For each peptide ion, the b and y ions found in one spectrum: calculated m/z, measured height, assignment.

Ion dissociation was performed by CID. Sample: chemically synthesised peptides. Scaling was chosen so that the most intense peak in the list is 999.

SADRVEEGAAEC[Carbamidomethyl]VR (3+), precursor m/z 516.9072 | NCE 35
m/z:493.731, relInt:999, annotation:b10²⁺
m/z:563.261, relInt:917, annotation:y4
m/z:634.298, relInt:807, annotation:y5
m/z:458.212, relInt:742, annotation:b9²⁺
m/z:434.218, relInt:484, annotation:y3
m/z:558.252, relInt:405, annotation:b11²⁺
m/z:317.652, relInt:297, annotation:y5²⁺
m/z:695.823, relInt:264, annotation:y12²⁺
m/z:687.801, relInt:224, annotation:b13²⁺
m/z:915.417, relInt:207, annotation:b9
m/z:274.103, relInt:115, annotation:b3
m/z:274.187, relInt:115, annotation:y2
m/z:658.315, relInt:114, annotation:b6
m/z:787.358, relInt:113, annotation:b7
m/z:422.693, relInt:110, annotation:b8²⁺
m/z:381.682, relInt:97, annotation:y7²⁺
m/z:844.380, relInt:96, annotation:b8
m/z:638.267, relInt:95, annotation:b12²⁺
m/z:638.309, relInt:95, annotation:y11²⁺
m/z:394.183, relInt:91, annotation:b7²⁺
m/z:762.356, relInt:89, annotation:y7
m/z:353.171, relInt:83, annotation:y6²⁺
m/z:175.119, relInt:79, annotation:y1
m/z:705.335, relInt:79, annotation:y6
m/z:446.203, relInt:75, annotation:y8²⁺
m/z:329.661, relInt:46, annotation:b6²⁺
m/z:282.134, relInt:45, annotation:y4²⁺
m/z:986.454, relInt:41, annotation:b10
m/z:529.273, relInt:32, annotation:b5
m/z:430.204, relInt:27, annotation:b4
m/z:891.399, relInt:23, annotation:y8
m/z:159.076, relInt:16, annotation:b2
m/z:731.341, relInt:13, annotation:y13²⁺
m/z:560.259, relInt:11, annotation:y10²⁺
m/z:217.613, relInt:8, annotation:y3²⁺
m/z:265.140, relInt:3, annotation:b5²⁺
m/z:1115.496, relInt:3, annotation:b11
m/z:1020.441, relInt:2, annotation:y9
m/z:1275.527, relInt:1, annotation:b12

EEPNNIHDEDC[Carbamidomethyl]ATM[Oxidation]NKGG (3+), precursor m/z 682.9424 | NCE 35
m/z:597.239, relInt:999, annotation:b10²⁺
m/z:894.867, relInt:587, annotation:y16²⁺
m/z:623.282, relInt:146, annotation:y6
m/z:732.298, relInt:97, annotation:y13²⁺
m/z:522.234, relInt:66, annotation:y5
m/z:694.319, relInt:48, annotation:y7
m/z:789.320, relInt:43, annotation:y14²⁺
m/z:375.199, relInt:28, annotation:y4
m/z:312.145, relInt:27, annotation:y6²⁺
m/z:427.678, relInt:22, annotation:y8²⁺
m/z:259.092, relInt:20, annotation:b2
m/z:854.349, relInt:20, annotation:y8
m/z:485.192, relInt:17, annotation:y9²⁺
m/z:675.756, relInt:16, annotation:y12²⁺
m/z:846.341, relInt:13, annotation:y15²⁺
m/z:607.227, relInt:13, annotation:y11²⁺
m/z:969.376, relInt:13, annotation:y9
m/z:712.773, relInt:12, annotation:b12²⁺
m/z:347.663, relInt:10, annotation:y7²⁺
m/z:763.297, relInt:8, annotation:b13²⁺
m/z:893.836, relInt:6, annotation:b15²⁺
m/z:475.204, relInt:5, annotation:b8²⁺
m/z:261.156, relInt:5, annotation:y3
m/z:957.883, relInt:5, annotation:b16²⁺
m/z:1078.444, relInt:4, annotation:b9
m/z:539.725, relInt:4, annotation:b9²⁺
m/z:1193.471, relInt:3, annotation:b10
m/z:836.814, relInt:3, annotation:b14²⁺
m/z:697.315, relInt:2, annotation:b6
m/z:470.188, relInt:2, annotation:b4
m/z:959.389, relInt:1, annotation:y17²⁺
m/z:834.374, relInt:1, annotation:b7
m/z:1098.419, relInt:1, annotation:y10
m/z:1213.446, relInt:1, annotation:y11
m/z:1525.586, relInt:1, annotation:b13
m/z:986.394, relInt:1, annotation:b17²⁺
m/z:1353.501, relInt:1, annotation:b11
m/z:356.145, relInt:1, annotation:b3

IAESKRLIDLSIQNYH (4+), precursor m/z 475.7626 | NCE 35
m/z:613.859, relInt:999, annotation:b11²⁺
m/z:561.242, relInt:494, annotation:y4
m/z:670.401, relInt:373, annotation:b12²⁺
m/z:433.183, relInt:226, annotation:y3
m/z:409.575, relInt:160, annotation:b11³⁺
m/z:489.956, relInt:146, annotation:b13³⁺
m/z:337.666, relInt:134, annotation:y5²⁺
m/z:281.124, relInt:127, annotation:y4²⁺
m/z:570.343, relInt:75, annotation:b10²⁺
m/z:674.326, relInt:47, annotation:y5
m/z:447.270, relInt:46, annotation:b12³⁺
m/z:527.970, relInt:27, annotation:b14³⁺
m/z:381.182, relInt:24, annotation:y6²⁺
m/z:456.287, relInt:23, annotation:b8²⁺
m/z:319.140, relInt:22, annotation:y2
m/z:596.320, relInt:17, annotation:y15³⁺
m/z:734.430, relInt:16, annotation:b13²⁺
m/z:156.077, relInt:14, annotation:y1
m/z:513.801, relInt:13, annotation:b9²⁺
m/z:582.325, relInt:12, annotation:b15³⁺
m/z:551.780, relInt:8, annotation:y9²⁺
m/z:529.626, relInt:5, annotation:y13³⁺
m/z:185.128, relInt:4, annotation:b2
m/z:217.095, relInt:3, annotation:y3²⁺
m/z:229.138, relInt:3, annotation:b6³⁺
m/z:685.399, relInt:2, annotation:b6
m/z:791.452, relInt:2, annotation:b14²⁺
m/z:314.171, relInt:2, annotation:b3
m/z:761.358, relInt:2, annotation:y6
m/z:401.203, relInt:1, annotation:b4
m/z:343.203, relInt:1, annotation:b6²⁺
m/z:500.616, relInt:1, annotation:y12³⁺
m/z:793.936, relInt:1, annotation:y13²⁺
m/z:495.238, relInt:1, annotation:y8²⁺
m/z:911.567, relInt:1, annotation:b8
m/z:798.483, relInt:1, annotation:b7
m/z:304.527, relInt:1, annotation:b8³⁺
m/z:265.153, relInt:1, annotation:b5²⁺
m/z:686.373, relInt:1, annotation:y11²⁺
m/z:1026.594, relInt:1, annotation:b9
m/z:750.420, relInt:1, annotation:y12²⁺

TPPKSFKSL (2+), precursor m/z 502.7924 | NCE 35
m/z:806.477, relInt:999, annotation:y7
m/z:452.269, relInt:891, annotation:y8²⁺
m/z:403.742, relInt:641, annotation:y7²⁺
m/z:494.297, relInt:378, annotation:y4
m/z:786.451, relInt:339, annotation:b7
m/z:437.245, relInt:280, annotation:b8²⁺
m/z:393.729, relInt:214, annotation:b7²⁺
m/z:199.108, relInt:209, annotation:b2
m/z:219.134, relInt:193, annotation:y2
m/z:581.329, relInt:136, annotation:y5
m/z:709.424, relInt:98, annotation:y6
m/z:424.255, relInt:94, annotation:b4
m/z:658.356, relInt:59, annotation:b6
m/z:347.229, relInt:47, annotation:y3
m/z:296.160, relInt:23, annotation:b3
m/z:903.530, relInt:15, annotation:y8
m/z:355.216, relInt:13, annotation:y6²⁺
m/z:329.682, relInt:12, annotation:b6²⁺
m/z:511.287, relInt:11, annotation:b5
m/z:873.483, relInt:11, annotation:b8
m/z:256.147, relInt:1, annotation:b5²⁺
m/z:291.168, relInt:1, annotation:y5²⁺

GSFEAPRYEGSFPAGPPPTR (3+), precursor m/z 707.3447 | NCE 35
m/z:396.722, relInt:999, annotation:y8²⁺
m/z:777.355, relInt:664, annotation:b15²⁺
m/z:792.436, relInt:591, annotation:y8
m/z:567.325, relInt:574, annotation:y5
m/z:624.346, relInt:556, annotation:y6
m/z:695.383, relInt:502, annotation:y7
m/z:664.799, relInt:434, annotation:b12²⁺
m/z:1328.591, relInt:412, annotation:b12
m/z:748.844, relInt:302, annotation:b14²⁺
m/z:939.505, relInt:287, annotation:y9
m/z:470.256, relInt:254, annotation:y9²⁺
m/z:470.272, relInt:254, annotation:y4
m/z:284.166, relInt:148, annotation:y5²⁺
m/z:814.913, relInt:138, annotation:y15²⁺
m/z:874.407, relInt:125, annotation:b17²⁺
m/z:688.336, relInt:95, annotation:y13²⁺
m/z:373.185, relInt:95, annotation:b7²⁺
m/z:373.219, relInt:95, annotation:y3
m/z:542.283, relInt:85, annotation:y11²⁺
m/z:1032.003, relInt:84, annotation:y19²⁺
m/z:492.209, relInt:83, annotation:b5
m/z:591.265, relInt:81, annotation:b11²⁺
m/z:519.238, relInt:77, annotation:b9²⁺
m/z:1181.522, relInt:77, annotation:b11
m/z:850.431, relInt:70, annotation:y16²⁺
m/z:421.172, relInt:68, annotation:b4
m/z:276.167, relInt:68, annotation:y2
m/z:1037.469, relInt:60, annotation:b9
m/z:922.934, relInt:58, annotation:b18²⁺
m/z:825.881, relInt:56, annotation:b16²⁺
m/z:745.363, relInt:55, annotation:b7
m/z:589.262, relInt:50, annotation:b6
m/z:973.458, relInt:44, annotation:b19²⁺
m/z:348.195, relInt:44, annotation:y7²⁺
m/z:908.426, relInt:41, annotation:b8
m/z:766.386, relInt:36, annotation:y14²⁺
m/z:988.487, relInt:32, annotation:y18²⁺
m/z:513.772, relInt:29, annotation:y10²⁺
m/z:1083.558, relInt:28, annotation:y11
m/z:292.129, relInt:24, annotation:b3

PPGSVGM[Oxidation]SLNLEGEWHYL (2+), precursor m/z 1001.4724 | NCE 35
m/z:854.393, relInt:999, annotation:b16²⁺
m/z:935.925, relInt:874, annotation:b17²⁺
m/z:904.420, relInt:317, annotation:y16²⁺
m/z:1384.641, relInt:279, annotation:b14
m/z:804.367, relInt:227, annotation:y6
m/z:1570.721, relInt:205, annotation:b15
m/z:1198.577, relInt:172, annotation:b12
m/z:432.224, relInt:115, annotation:y3
m/z:618.303, relInt:110, annotation:y4
m/z:933.410, relInt:97, annotation:y7
m/z:1160.537, relInt:85, annotation:y9
m/z:1069.535, relInt:67, annotation:b11
m/z:952.946, relInt:67, annotation:y17²⁺
m/z:842.408, relInt:65, annotation:b9
m/z:956.451, relInt:63, annotation:b10
m/z:1360.653, relInt:56, annotation:y11
m/z:1507.689, relInt:53, annotation:y12
m/z:1046.494, relInt:51, annotation:y8
m/z:438.235, relInt:42, annotation:b5
m/z:832.393, relInt:41, annotation:y14²⁺
m/z:1564.710, relInt:41, annotation:y13
m/z:1273.621, relInt:27, annotation:y10
m/z:1255.599, relInt:25, annotation:b13
m/z:642.292, relInt:24, annotation:b7
m/z:729.324, relInt:20, annotation:b8
m/z:747.346, relInt:20, annotation:y5
m/z:754.348, relInt:18, annotation:y12²⁺
m/z:1663.778, relInt:9, annotation:y14
m/z:1807.832, relInt:9, annotation:y16
m/z:339.166, relInt:9, annotation:b4
m/z:1707.780, relInt:6, annotation:b16
m/z:495.256, relInt:5, annotation:b6
m/z:1750.811, relInt:4, annotation:y15
m/z:680.830, relInt:4, annotation:y11²⁺
m/z:295.165, relInt:3, annotation:y2
m/z:1904.885, relInt:1, annotation:y17
m/z:637.314, relInt:1, annotation:y10²⁺

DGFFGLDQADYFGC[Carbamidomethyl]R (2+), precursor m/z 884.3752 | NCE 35
m/z:1131.452, relInt:999, annotation:y9
m/z:724.817, relInt:800, annotation:y12²⁺
m/z:1301.558, relInt:668, annotation:y11
m/z:702.303, relInt:629, annotation:y5
m/z:817.330, relInt:566, annotation:y6
m/z:539.240, relInt:552, annotation:y4
m/z:1016.425, relInt:410, annotation:y8
m/z:392.171, relInt:333, annotation:y3
m/z:1229.511, relInt:318, annotation:b11
m/z:1376.579, relInt:276, annotation:b12
m/z:951.421, relInt:263, annotation:b9
m/z:637.298, relInt:247, annotation:b6
m/z:1066.448, relInt:240, annotation:b10
m/z:798.351, relInt:198, annotation:y13²⁺
m/z:1244.536, relInt:192, annotation:y10
m/z:752.325, relInt:155, annotation:b7
m/z:888.367, relInt:129, annotation:y7
m/z:320.124, relInt:127, annotation:b3
m/z:1448.626, relInt:93, annotation:y12
m/z:524.214, relInt:78, annotation:b5
m/z:1593.631, relInt:68, annotation:b14
m/z:467.193, relInt:64, annotation:b4
m/z:826.862, relInt:62, annotation:y14²⁺
m/z:1433.601, relInt:44, annotation:b13
m/z:335.150, relInt:41, annotation:y2
m/z:651.283, relInt:14, annotation:y11²⁺
m/z:622.772, relInt:10, annotation:y10²⁺
m/z:444.687, relInt:3, annotation:y7²⁺
m/z:1595.695, relInt:2, annotation:y13

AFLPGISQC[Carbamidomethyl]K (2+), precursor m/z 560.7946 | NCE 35
m/z:789.392, relInt:999, annotation:y7
m/z:395.200, relInt:762, annotation:y7²⁺
m/z:451.742, relInt:474, annotation:y8²⁺
m/z:332.197, relInt:251, annotation:b3
m/z:219.113, relInt:223, annotation:b2
m/z:522.234, relInt:118, annotation:y4
m/z:599.355, relInt:88, annotation:b6
m/z:902.476, relInt:72, annotation:y8
m/z:692.340, relInt:36, annotation:y6
m/z:435.202, relInt:22, annotation:y3
m/z:686.387, relInt:19, annotation:b7
m/z:635.318, relInt:14, annotation:y5
m/z:307.143, relInt:13, annotation:y2
m/z:429.250, relInt:12, annotation:b4
m/z:974.476, relInt:11, annotation:b9
m/z:486.271, relInt:9, annotation:b5
m/z:814.446, relInt:9, annotation:b8
m/z:525.276, relInt:6, annotation:y9²⁺
m/z:1049.545, relInt:1, annotation:y9
m/z:346.673, relInt:1, annotation:y6²⁺
m/z:318.163, relInt:1, annotation:y5²⁺

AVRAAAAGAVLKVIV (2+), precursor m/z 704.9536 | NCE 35
m/z:589.872, relInt:999, annotation:b13²⁺
m/z:646.414, relInt:639, annotation:b14²⁺
m/z:951.573, relInt:360, annotation:b11
m/z:838.489, relInt:245, annotation:b10
m/z:739.421, relInt:89, annotation:b9
m/z:540.325, relInt:84, annotation:b6
m/z:540.338, relInt:84, annotation:b12²⁺
m/z:1079.668, relInt:71, annotation:b12
m/z:611.362, relInt:43, annotation:b7
m/z:398.251, relInt:38, annotation:b4
m/z:419.748, relInt:37, annotation:b10²⁺
m/z:668.384, relInt:35, annotation:b8
m/z:458.334, relInt:29, annotation:y4
m/z:476.290, relInt:27, annotation:b11²⁺
m/z:571.418, relInt:26, annotation:y5
m/z:669.435, relInt:21, annotation:y14²⁺
m/z:469.288, relInt:16, annotation:b5
m/z:370.214, relInt:13, annotation:b9²⁺
m/z:670.486, relInt:12, annotation:y6
m/z:327.214, relInt:11, annotation:b3
m/z:506.332, relInt:7, annotation:y11²⁺
m/z:435.295, relInt:6, annotation:y9²⁺
m/z:1178.737, relInt:6, annotation:b13
m/z:330.239, relInt:5, annotation:y3
m/z:741.523, relInt:4, annotation:y7
m/z:798.545, relInt:4, annotation:y8
m/z:371.265, relInt:4, annotation:y7²⁺
m/z:940.619, relInt:4, annotation:y10
m/z:1082.693, relInt:3, annotation:y12
m/z:541.850, relInt:3, annotation:y12²⁺
m/z:306.185, relInt:3, annotation:b7²⁺
m/z:231.170, relInt:3, annotation:y2
m/z:1011.656, relInt:3, annotation:y11
m/z:869.582, relInt:3, annotation:y9
m/z:1291.821, relInt:1, annotation:b14

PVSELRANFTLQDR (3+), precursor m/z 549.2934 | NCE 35
m/z:725.376, relInt:999, annotation:y12²⁺
m/z:774.910, relInt:286, annotation:y13²⁺
m/z:617.339, relInt:109, annotation:y10²⁺
m/z:531.289, relInt:99, annotation:y4
m/z:197.128, relInt:67, annotation:b2
m/z:681.860, relInt:60, annotation:y11²⁺
m/z:682.388, relInt:60, annotation:b6
m/z:632.336, relInt:38, annotation:y5
m/z:558.296, relInt:37, annotation:b10²⁺
m/z:736.381, relInt:30, annotation:b13²⁺
m/z:418.204, relInt:29, annotation:y3
m/z:560.797, relInt:27, annotation:y9²⁺
m/z:413.203, relInt:22, annotation:b4
m/z:175.119, relInt:20, annotation:y1
m/z:779.405, relInt:20, annotation:y6
m/z:507.772, relInt:16, annotation:b9²⁺
m/z:434.238, relInt:14, annotation:b8²⁺
m/z:284.160, relInt:13, annotation:b3
m/z:526.287, relInt:10, annotation:b5
m/z:867.468, relInt:8, annotation:b8
m/z:377.216, relInt:6, annotation:b7²⁺
m/z:964.485, relInt:6, annotation:y8
m/z:678.867, relInt:5, annotation:b12²⁺
m/z:390.206, relInt:5, annotation:y6²⁺
m/z:1014.537, relInt:5, annotation:b9
m/z:341.698, relInt:5, annotation:b6²⁺
m/z:290.146, relInt:5, annotation:y2
m/z:266.148, relInt:4, annotation:y4²⁺
m/z:893.448, relInt:4, annotation:y7
m/z:753.425, relInt:4, annotation:b7
m/z:447.227, relInt:3, annotation:y7²⁺
m/z:1115.584, relInt:2, annotation:b10
m/z:1228.668, relInt:1, annotation:b11
m/z:209.606, relInt:1, annotation:y3²⁺
m/z:1356.727, relInt:1, annotation:b12
m/z:1120.586, relInt:1, annotation:y9

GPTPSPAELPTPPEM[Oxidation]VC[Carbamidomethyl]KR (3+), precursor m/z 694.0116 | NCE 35
m/z:912.953, relInt:999, annotation:y16²⁺
m/z:820.910, relInt:281, annotation:y14²⁺
m/z:516.752, relInt:202, annotation:y8²⁺
m/z:963.477, relInt:158, annotation:y17²⁺
m/z:615.802, relInt:109, annotation:y10²⁺
m/z:864.426, relInt:106, annotation:y15²⁺
m/z:256.129, relInt:68, annotation:b3
m/z:672.344, relInt:62, annotation:y11²⁺
m/z:736.865, relInt:48, annotation:y12²⁺
m/z:737.346, relInt:48, annotation:b8
m/z:1032.496, relInt:34, annotation:y8
m/z:1048.531, relInt:34, annotation:b11
m/z:440.214, relInt:24, annotation:b5
m/z:608.304, relInt:22, annotation:b7
m/z:935.444, relInt:22, annotation:y7
m/z:772.384, relInt:21, annotation:y13²⁺
m/z:850.430, relInt:20, annotation:b9
m/z:562.313, relInt:13, annotation:y4
m/z:838.391, relInt:11, annotation:y6
m/z:1230.597, relInt:10, annotation:y10
m/z:537.267, relInt:9, annotation:b6
m/z:353.182, relInt:8, annotation:b4
m/z:355.178, relInt:7, annotation:y5²⁺
m/z:567.276, relInt:6, annotation:y9²⁺
m/z:468.225, relInt:5, annotation:y7²⁺
m/z:1242.636, relInt:4, annotation:b13
m/z:463.245, relInt:4, annotation:y3
m/z:947.483, relInt:4, annotation:b10
m/z:1145.584, relInt:4, annotation:b12
m/z:709.348, relInt:3, annotation:y5
m/z:953.458, relInt:3, annotation:b18²⁺
m/z:303.214, relInt:2, annotation:y2
m/z:232.126, relInt:2, annotation:y3²⁺
m/z:1133.544, relInt:2, annotation:y9
m/z:1371.679, relInt:1, annotation:b14

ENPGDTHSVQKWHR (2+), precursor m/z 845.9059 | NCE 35
m/z:724.363, relInt:999, annotation:y12²⁺
m/z:589.812, relInt:315, annotation:y9²⁺
m/z:940.511, relInt:238, annotation:y7
m/z:1178.618, relInt:230, annotation:y9
m/z:781.385, relInt:183, annotation:y13²⁺
m/z:498.257, relInt:134, annotation:y3
m/z:754.411, relInt:121, annotation:y5
m/z:838.333, relInt:112, annotation:b8
m/z:1077.570, relInt:111, annotation:y8
m/z:626.352, relInt:85, annotation:y4
m/z:853.479, relInt:81, annotation:y6
m/z:751.301, relInt:53, annotation:b7
m/z:647.326, relInt:47, annotation:y10²⁺
m/z:312.178, relInt:42, annotation:y2
m/z:1065.460, relInt:39, annotation:b10
m/z:1516.693, relInt:37, annotation:b13
m/z:937.401, relInt:34, annotation:b9
m/z:1193.555, relInt:31, annotation:b11
m/z:1293.645, relInt:25, annotation:y10
m/z:597.281, relInt:25, annotation:b11²⁺
m/z:513.194, relInt:22, annotation:b5
m/z:1350.666, relInt:20, annotation:y11
m/z:1447.719, relInt:16, annotation:y12
m/z:470.759, relInt:10, annotation:y7²⁺
m/z:539.289, relInt:9, annotation:y8²⁺
m/z:1379.634, relInt:9, annotation:b12
m/z:533.233, relInt:6, annotation:b10²⁺
m/z:398.167, relInt:4, annotation:b4
m/z:469.204, relInt:2, annotation:b9²⁺

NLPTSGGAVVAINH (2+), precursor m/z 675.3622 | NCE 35
m/z:561.799, relInt:999, annotation:y12²⁺
m/z:1122.590, relInt:149, annotation:y12
m/z:553.309, relInt:75, annotation:y5
m/z:837.458, relInt:42, annotation:y9
m/z:454.241, relInt:41, annotation:y4
m/z:780.436, relInt:29, annotation:y8
m/z:652.378, relInt:28, annotation:y6
m/z:896.484, relInt:26, annotation:b10
m/z:618.341, relInt:23, annotation:y13²⁺
m/z:924.490, relInt:21, annotation:y10
m/z:797.415, relInt:20, annotation:b9
m/z:228.134, relInt:18, annotation:b2
m/z:570.288, relInt:18, annotation:b6
m/z:967.521, relInt:13, annotation:b11
m/z:1080.605, relInt:12, annotation:b12
m/z:513.267, relInt:11, annotation:b5
m/z:513.272, relInt:11, annotation:y11²⁺
m/z:627.310, relInt:9, annotation:b7
m/z:383.204, relInt:9, annotation:y3
m/z:1025.537, relInt:9, annotation:y11
m/z:270.120, relInt:9, annotation:y2
m/z:698.347, relInt:9, annotation:b8
m/z:1194.648, relInt:6, annotation:b13
m/z:723.415, relInt:5, annotation:y7
m/z:325.187, relInt:5, annotation:b3
m/z:426.235, relInt:4, annotation:b4
m/z:462.749, relInt:1, annotation:y10²⁺
m/z:362.211, relInt:1, annotation:y7²⁺
m/z:419.233, relInt:1, annotation:y9²⁺

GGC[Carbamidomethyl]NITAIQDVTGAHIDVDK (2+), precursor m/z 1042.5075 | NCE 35
m/z:1410.722, relInt:999, annotation:y13
m/z:1297.638, relInt:961, annotation:y12
m/z:955.484, relInt:940, annotation:y9
m/z:1582.807, relInt:886, annotation:y15
m/z:1169.580, relInt:830, annotation:y11
m/z:1481.759, relInt:805, annotation:y14
m/z:854.437, relInt:706, annotation:y8
m/z:726.378, relInt:658, annotation:y6
m/z:1608.780, relInt:469, annotation:b16
m/z:1054.553, relInt:442, annotation:y10
m/z:787.377, relInt:341, annotation:b8
m/z:1723.807, relInt:313, annotation:b17
m/z:1495.696, relInt:308, annotation:b15
m/z:476.235, relInt:271, annotation:y4
m/z:674.293, relInt:226, annotation:b7
m/z:969.455, relInt:213, annotation:b19²⁺
m/z:1358.637, relInt:213, annotation:b14
m/z:502.208, relInt:203, annotation:b5
m/z:1129.531, relInt:189, annotation:b11
m/z:915.435, relInt:186, annotation:b9
m/z:589.319, relInt:183, annotation:y5
m/z:797.415, relInt:182, annotation:y7
m/z:985.486, relInt:155, annotation:y18²⁺
m/z:1230.578, relInt:153, annotation:b12
m/z:905.471, relInt:150, annotation:y17²⁺
m/z:1013.997, relInt:147, annotation:y19²⁺
m/z:1822.875, relInt:124, annotation:b18
m/z:1030.462, relInt:122, annotation:b10
m/z:361.208, relInt:119, annotation:y3
m/z:603.255, relInt:118, annotation:b6
m/z:848.449, relInt:116, annotation:y16²⁺
m/z:911.941, relInt:92, annotation:b18²⁺
m/z:585.293, relInt:85, annotation:y11²⁺
m/z:791.907, relInt:77, annotation:y15²⁺
m/z:1287.600, relInt:59, annotation:b13
m/z:1937.902, relInt:51, annotation:b19
m/z:748.352, relInt:48, annotation:b15²⁺
m/z:862.407, relInt:46, annotation:b17²⁺
m/z:1695.891, relInt:42, annotation:y16
m/z:741.383, relInt:35, annotation:y14²⁺
m/z:389.124, relInt:34, annotation:b4
m/z:804.894, relInt:30, annotation:b16²⁺
m/z:649.323, relInt:23, annotation:y12²⁺
m/z:1809.934, relInt:17, annotation:y17